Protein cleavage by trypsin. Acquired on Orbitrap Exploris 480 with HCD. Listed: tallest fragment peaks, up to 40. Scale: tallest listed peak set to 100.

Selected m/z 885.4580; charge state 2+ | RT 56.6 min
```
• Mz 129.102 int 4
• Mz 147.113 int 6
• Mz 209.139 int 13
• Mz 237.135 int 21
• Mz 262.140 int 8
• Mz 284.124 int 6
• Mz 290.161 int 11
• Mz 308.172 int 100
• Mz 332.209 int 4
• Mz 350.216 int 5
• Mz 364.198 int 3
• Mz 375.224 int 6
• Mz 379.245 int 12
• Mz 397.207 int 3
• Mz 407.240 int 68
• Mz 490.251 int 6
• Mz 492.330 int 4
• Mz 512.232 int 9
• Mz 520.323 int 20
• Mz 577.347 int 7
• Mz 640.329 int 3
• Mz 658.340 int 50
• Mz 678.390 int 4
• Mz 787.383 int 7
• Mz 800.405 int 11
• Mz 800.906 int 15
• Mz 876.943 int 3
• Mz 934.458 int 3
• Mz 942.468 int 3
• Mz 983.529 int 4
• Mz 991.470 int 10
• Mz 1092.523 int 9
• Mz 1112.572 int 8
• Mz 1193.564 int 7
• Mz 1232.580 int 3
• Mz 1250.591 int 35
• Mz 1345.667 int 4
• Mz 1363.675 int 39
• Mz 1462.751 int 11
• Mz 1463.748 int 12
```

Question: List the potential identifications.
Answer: AVHVIGTTGFEPADLDK (high)

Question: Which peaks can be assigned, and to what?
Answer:
129.102 → y1-H2O
147.113 → y1
209.139 → internal VH-CO
237.135 → internal VH
262.140 → y2
284.124 → internal PAD
290.161 → b3-H2O
308.172 → b3
350.216 → internal HVI
375.224 → y3
379.245 → a4
397.207 → internal PADL
407.240 → b4
490.251 → y4
492.330 → a5
512.232 → internal PADLD
520.323 → b5
577.347 → b6
640.329 → y6-H2O
658.340 → y6
678.390 → b7
787.383 → y7
800.405 → y15++
800.906 → y15++ M+1
876.943 → prec-NH3++
934.458 → y8
983.529 → b10
991.470 → y9
1092.523 → y10
1112.572 → b11
1193.564 → y11
1232.580 → y12-H2O
1250.591 → y12
1345.667 → y13-H2O
1363.675 → y13
1462.751 → y14
1463.748 → y14 M+1

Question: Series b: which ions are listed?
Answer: b3, b4, b5, b6, b7, b10 and b11.

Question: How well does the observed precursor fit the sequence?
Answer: The m/z should be 885.4571 in theory, so the error is +1.1 ppm.